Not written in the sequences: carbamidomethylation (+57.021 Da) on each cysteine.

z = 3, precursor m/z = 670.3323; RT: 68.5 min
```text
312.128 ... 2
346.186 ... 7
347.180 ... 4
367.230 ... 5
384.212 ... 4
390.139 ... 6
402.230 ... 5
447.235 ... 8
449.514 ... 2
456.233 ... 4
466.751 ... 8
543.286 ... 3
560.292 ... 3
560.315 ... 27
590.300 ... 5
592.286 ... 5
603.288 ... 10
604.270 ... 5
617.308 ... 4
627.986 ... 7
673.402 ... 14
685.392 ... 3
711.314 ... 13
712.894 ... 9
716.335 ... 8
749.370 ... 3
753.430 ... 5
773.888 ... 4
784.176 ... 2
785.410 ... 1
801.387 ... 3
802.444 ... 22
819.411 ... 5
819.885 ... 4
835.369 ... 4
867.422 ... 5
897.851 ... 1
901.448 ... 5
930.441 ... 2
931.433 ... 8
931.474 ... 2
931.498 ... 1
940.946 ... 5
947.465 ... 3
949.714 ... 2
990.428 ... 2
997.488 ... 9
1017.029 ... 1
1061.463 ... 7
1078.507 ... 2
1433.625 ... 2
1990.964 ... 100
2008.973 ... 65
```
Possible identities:
  QFASRLDEMEELLTGNR | 99%
Precursor mass error: +3.3 ppm; Bonds covered: 10 of 16; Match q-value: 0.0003; Protein match: NADH dehydrogenase subunit 7 (CHLRE_09g405850v5, Q6V9A8); Measured neutral mass: 2007.975 Da; Stretches of unproven order: A3-R5, L6-E8, G15-R17
Peak identities: 346.186: y3 | 447.235: y4 | 560.315: y5 | 673.402: y6 | 802.444: y7 | 931.474: y8 | 867.422: y15²⁺ | 940.946: y16²⁺ | 590.300: b5 | 947.465: b8 | 1078.507: b9 | 604.270: b10²⁺ | 543.286: y5-NH3 | 785.410: y7-NH3 | 801.387: b7-NH3 | 930.441: b8-NH3 | 1061.463: b9-NH3 | 716.335: b12-H2O²⁺ | 2008.973: precursor

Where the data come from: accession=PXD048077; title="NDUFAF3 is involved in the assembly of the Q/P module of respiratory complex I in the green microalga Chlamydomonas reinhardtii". The specimen is from Chlamydomonas reinhardtii. The sample: material: purified mitochondria; extract: immunoprecipitation eluate. Peptides were generated by digestion with trypsin. Which instrument? Q Exactive.